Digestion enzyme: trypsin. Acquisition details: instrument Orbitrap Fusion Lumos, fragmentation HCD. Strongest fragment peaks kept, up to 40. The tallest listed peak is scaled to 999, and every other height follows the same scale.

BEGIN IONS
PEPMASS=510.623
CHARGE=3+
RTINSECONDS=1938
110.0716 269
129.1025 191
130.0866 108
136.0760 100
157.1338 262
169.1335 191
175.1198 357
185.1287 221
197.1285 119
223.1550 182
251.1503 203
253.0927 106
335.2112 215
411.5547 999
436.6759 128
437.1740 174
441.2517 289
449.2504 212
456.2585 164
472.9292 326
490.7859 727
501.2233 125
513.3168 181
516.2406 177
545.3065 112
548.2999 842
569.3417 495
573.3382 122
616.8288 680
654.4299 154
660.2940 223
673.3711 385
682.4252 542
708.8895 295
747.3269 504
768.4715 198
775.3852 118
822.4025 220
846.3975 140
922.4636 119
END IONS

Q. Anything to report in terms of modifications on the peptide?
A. No reportable modification.

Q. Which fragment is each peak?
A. 175.1198 y1 +R; 513.3168 y5; 335.2112 y6++ +R; 441.2517 y8++ +PD; 490.7859 y9++ +V; 548.2999 y10++ +D; 616.8288 y11++ +H; 411.5547 y11+++; 673.3711 y12++ +L; 449.2504 y12+++; 708.8895 y13++ +A; 472.9292 y13+++; 185.1287 b2 +IA; 157.1338 a2; 169.1335 VP-CO internal; 197.1285 VP internal; 223.1550 LH-CO internal; 251.1503 LH internal; 253.0927 HD internal; 110.0716 imm(H)

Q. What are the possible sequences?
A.
1. IALHDVPDRPGIAR	0.99
Likely interfering peptide: RAEVILVSGSPEDR/3 at m/z 509.94, with 456.2585 b4; 516.2406 y4; 569.3417 b5; 660.2940 y6; 682.4252 b6; 747.3269 y7; 846.3975 y8